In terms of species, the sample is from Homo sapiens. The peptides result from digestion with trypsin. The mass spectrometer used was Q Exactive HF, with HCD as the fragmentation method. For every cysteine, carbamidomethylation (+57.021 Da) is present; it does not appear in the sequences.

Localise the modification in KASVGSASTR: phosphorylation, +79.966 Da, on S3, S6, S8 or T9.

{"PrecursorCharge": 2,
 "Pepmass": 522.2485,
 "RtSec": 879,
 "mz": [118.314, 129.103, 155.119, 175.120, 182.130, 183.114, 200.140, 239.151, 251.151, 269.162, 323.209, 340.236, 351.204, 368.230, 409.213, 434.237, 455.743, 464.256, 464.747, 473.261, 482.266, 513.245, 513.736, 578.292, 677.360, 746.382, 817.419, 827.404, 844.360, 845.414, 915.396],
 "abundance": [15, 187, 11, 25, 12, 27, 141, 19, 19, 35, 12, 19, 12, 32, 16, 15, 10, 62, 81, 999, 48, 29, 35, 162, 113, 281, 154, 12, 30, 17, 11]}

Modified at S3: KAS(ph)VGSASTR. Localization to S3 is in line with y6 at 578.292 and y7 at 677.360; localization to S6 is not. Looking at y4 at 434.237, y6 at 578.292 and y7 at 677.360, the match is with S3, not with S8. The fragment evidence, y4 at 434.237, y6 at 578.292 and y7 at 677.360, agrees with S3 but not with T9.

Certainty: secure
Peak identities: 175.120 -> y1, 182.130 -> b2-H2O, 183.114 -> b2-NH3, 200.140 -> b2, 269.162 -> b3-H3PO4, 368.230 -> b4-H3PO4, 409.213 -> y9-H3PO4^2, 434.237 -> y4, 473.261 -> prec-H3PO4^2, 513.245 -> prec-H2O^2, 513.736 -> prec-NH3^2, 578.292 -> y6, 677.360 -> y7, 746.382 -> y8-H3PO4, 817.419 -> y9-H3PO4, 844.360 -> y8, 915.396 -> y9